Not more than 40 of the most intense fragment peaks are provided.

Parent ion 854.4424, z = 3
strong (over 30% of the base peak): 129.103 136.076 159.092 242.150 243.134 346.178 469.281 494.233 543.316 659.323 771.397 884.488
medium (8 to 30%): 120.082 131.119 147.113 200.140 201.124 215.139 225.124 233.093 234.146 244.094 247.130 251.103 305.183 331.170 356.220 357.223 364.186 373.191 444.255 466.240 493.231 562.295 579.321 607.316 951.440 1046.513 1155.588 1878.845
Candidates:
  VYWNEAKLPFSAGDVINNPDLAK - tentative, 60%
Measured neutral mass: 2560.305 Da
Fragment assignments: 120.082 [imm. F] | 129.103 [y1-H2O] | 136.076 [imm. Y] | 147.113 [y1] | 159.092 [imm. W] | 200.140 [y2-H2O] | 201.124 [y2-NH3] | 244.094 [int(AGD)] | 543.316 [y5] | 771.397 [y7] | 884.488 [y8] | 1155.588 [y11]

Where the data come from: Sample conditions: material: cell pellet. Cleavage enzyme: trypsin. Instrument of acquisition: Q Exactive.